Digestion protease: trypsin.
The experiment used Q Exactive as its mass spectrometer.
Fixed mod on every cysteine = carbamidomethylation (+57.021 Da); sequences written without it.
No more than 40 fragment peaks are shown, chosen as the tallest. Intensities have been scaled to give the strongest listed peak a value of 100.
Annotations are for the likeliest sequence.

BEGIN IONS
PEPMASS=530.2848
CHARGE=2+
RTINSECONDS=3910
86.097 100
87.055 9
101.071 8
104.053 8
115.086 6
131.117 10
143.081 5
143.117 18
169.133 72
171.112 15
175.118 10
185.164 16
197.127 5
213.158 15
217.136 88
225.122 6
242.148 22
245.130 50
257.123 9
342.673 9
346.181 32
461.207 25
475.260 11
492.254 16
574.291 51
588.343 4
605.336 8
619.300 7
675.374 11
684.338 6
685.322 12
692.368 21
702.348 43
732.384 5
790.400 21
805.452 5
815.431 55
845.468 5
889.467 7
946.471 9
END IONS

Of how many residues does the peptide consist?
Length: 9 residues.

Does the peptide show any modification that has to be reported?
No.

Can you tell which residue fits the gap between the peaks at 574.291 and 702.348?
Here the gap is 128.057, a match for glutamine (Q) with its residue mass of 128.059.

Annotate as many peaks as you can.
{"imm L/I": 86.097, "imm N": 87.055, "imm Q": 101.071, "imm M": 104.053, "y1": 175.118, "a2": 217.136, "internal-LQ": 242.148, "b2": 245.130, "y6-H2O(2+)": 342.673, "y3": 346.181, "y4": 461.207, "y5": 574.291, "y6-H2O": 684.338, "y6-NH3": 685.322, "y6": 702.348, "y7": 815.431, "y8": 946.471}

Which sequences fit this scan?
LMLQIDNGR - near certain, 99%
Another precursor seems to contribute: GLVDSITAQR (2+), giving b2 171.112, y4 475.260, y5 588.343, y6 675.374, y7 790.400, y8 889.467